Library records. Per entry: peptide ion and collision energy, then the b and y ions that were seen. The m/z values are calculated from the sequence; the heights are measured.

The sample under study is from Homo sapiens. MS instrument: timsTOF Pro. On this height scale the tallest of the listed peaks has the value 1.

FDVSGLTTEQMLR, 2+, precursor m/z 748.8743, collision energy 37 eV
"263.103","0.81" (b(2)+)
"362.171","0.94" (b(3)+)
"419.243","0.58" (y(3)+)
"449.203","0.79" (b(4)+)
"547.302","0.62" (y(4)+)
"619.309","0.65" (b(6)+)
"676.345","1.00" (y(5)+)
"777.392","0.67" (y(6)+)
"878.440","0.45" (y(7)+)
"991.524","0.67" (y(8)+)
"1048.546","0.31" (y(9)+)
"1135.578","0.57" (y(10)+)
"1234.646","0.49" (y(11)+)
"1349.673","0.55" (y(12)+)

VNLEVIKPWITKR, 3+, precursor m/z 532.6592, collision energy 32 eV
"400.742","0.86" (y(6)++)
"456.245","0.67" (b(4)+)
"464.790","0.91" (y(7)++)
"517.346","0.64" (y(4)+)
"521.332","0.55" (y(8)++)
"570.866","0.74" (y(9)++)
"691.930","0.47" (y(11)++)
"703.425","0.40" (y(5)+)
"748.951","1.00" (y(12)++)
"800.478","0.72" (y(6)+)
"928.573","0.19" (y(7)+)
"1041.657","0.42" (y(8)+)
"1140.725","0.40" (y(9)+)

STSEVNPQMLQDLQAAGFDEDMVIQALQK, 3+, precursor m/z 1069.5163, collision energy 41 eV
"388.255","0.31" (y(3)+)
"405.162","0.98" (b(4)+)
"459.293","0.08" (y(4)+)
"504.230","0.31" (b(5)+)
"587.351","0.19" (y(5)+)
"618.273","0.76" (b(6)+)
"645.324","0.56" (y(11)++)
"700.435","0.35" (y(6)+)
"782.887","1.00" (y(14)++)
"799.504","0.86" (y(7)+)
"818.406","0.82" (y(15)++)
"930.544","0.49" (y(8)+)
"974.425","0.19" (b(9)+)
"1045.571","0.83" (y(9)+)
"1060.520","0.59" (y(19)++)
"1087.509","0.66" (b(10)+)
"1174.614","0.51" (y(10)+)
"1182.582","0.23" (y(21)++)
"1330.594","0.19" (b(12)+)
"1436.709","0.45" (y(12)+)
"1493.730","0.56" (y(13)+)

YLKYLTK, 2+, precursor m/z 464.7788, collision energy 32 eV
"248.160","0.73" (y(2)+)
"277.155","0.36" (b(2)+)
"361.245","1.00" (y(3)+)
"405.250","0.33" (b(3)+)
"524.308","0.62" (y(4)+)
"568.313","0.15" (b(4)+)
"652.403","0.55" (y(5)+)
"765.487","0.66" (y(6)+)

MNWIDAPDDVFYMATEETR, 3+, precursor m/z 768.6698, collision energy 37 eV
"534.252","0.53" (y(4)+)
"545.254","0.91" (b(4)+)
"635.299","0.34" (y(5)+)
"660.281","0.59" (b(5)+)
"706.337","1.00" (y(6)+)
"731.318","0.70" (b(6)+)
"837.377","0.39" (y(7)+)
"1000.440","0.45" (y(8)+)
"1058.425","0.47" (b(9)+)
"1147.509","0.26" (y(9)+)
"1157.493","0.44" (b(10)+)

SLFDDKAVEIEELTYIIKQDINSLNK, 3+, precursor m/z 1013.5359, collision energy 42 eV
"575.315","0.10" (y(5)+)
"586.835","0.87" (y(10)++)
"688.399","1.00" (y(6)+)
"777.378","0.94" (b(7)+)
"877.430","0.53" (b(15)++)
"990.514","0.91" (b(17)++)
"1167.134","0.66" (y(20)++)
"1172.663","0.83" (y(10)+)
"1176.104","0.94" (b(20)++)
"1289.668","0.55" (b(22)++)
"1346.208","0.94" (y(23)++)

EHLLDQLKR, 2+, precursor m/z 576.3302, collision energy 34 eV
"267.109","0.82" (b(2)+)
"380.193","0.56" (b(3)+)
"416.298","0.38" (y(3)+)
"544.357","0.43" (y(4)+)
"659.383","1.00" (y(5)+)
"772.468","0.75" (y(6)+)
"885.552","0.40" (y(7)+)

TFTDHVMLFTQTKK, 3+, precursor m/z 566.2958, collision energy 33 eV
"303.184","1.00" (y(5)++)
"602.257","0.08" (b(5)+)
"605.362","0.46" (y(5)+)
"616.845","0.73" (y(10)++)
"701.325","0.78" (b(6)+)
"711.840","0.08" (b(12)++)
"724.882","0.50" (y(12)++)
"752.430","0.59" (y(6)+)
"798.416","0.62" (y(13)++)
"865.514","0.51" (y(7)+)
"945.450","0.49" (b(8)+)
"1448.757","0.08" (y(12)+)

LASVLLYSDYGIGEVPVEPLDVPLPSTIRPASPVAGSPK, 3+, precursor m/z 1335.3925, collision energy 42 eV
"484.313","0.31" (b(5)+)
"533.804","1.00" (y(11)++)
"597.397","0.34" (b(6)+)
"655.377","0.65" (y(7)+)
"732.912","0.98" (y(15)++)
"760.460","0.50" (b(7)+)
"837.981","0.69" (y(17)++)
"887.515","0.64" (y(18)++)
"910.499","0.47" (y(10)+)
"945.028","0.70" (y(19)++)
"1114.618","0.82" (y(22)++)
"1212.678","0.41" (y(24)++)
"1262.213","0.25" (y(25)++)
"1355.245","0.77" (y(27)++)

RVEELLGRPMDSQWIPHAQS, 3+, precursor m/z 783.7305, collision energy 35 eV
"477.280","0.93" (b(8)++)
"539.257","0.47" (y(5)+)
"627.346","0.61" (b(5)+)
"648.840","1.00" (b(11)++)
"849.425","0.39" (b(14)++)
"905.967","0.95" (b(15)++)
"1023.023","0.54" (b(17)++)
"1053.511","0.50" (y(9)+)

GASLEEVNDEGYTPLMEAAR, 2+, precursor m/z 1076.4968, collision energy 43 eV
"458.225","0.69" (b(5)+)
"577.276","1.00" (y(5)+)
"587.267","0.59" (b(6)+)
"686.336","0.97" (b(7)+)
"787.413","0.98" (y(7)+)
"800.378","0.34" (b(8)+)
"888.461","0.39" (y(8)+)
"915.405","0.88" (b(9)+)
"1044.448","0.38" (b(10)+)
"1051.524","0.49" (y(9)+)
"1108.546","0.28" (y(10)+)
"1237.588","0.82" (y(11)+)

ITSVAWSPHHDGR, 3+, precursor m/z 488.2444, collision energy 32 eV
"232.140","0.47" (y(2)+)
"347.167","0.47" (y(3)+)
"359.673","0.90" (y(6)++)
"403.189","1.00" (y(7)++)
"484.226","0.62" (y(4)+)
"531.747","0.61" (y(9)++)
"621.285","0.69" (y(5)+)
"718.338","0.95" (y(6)+)
"805.370","0.42" (y(7)+)
"991.449","0.26" (y(8)+)
"1062.486","0.36" (y(9)+)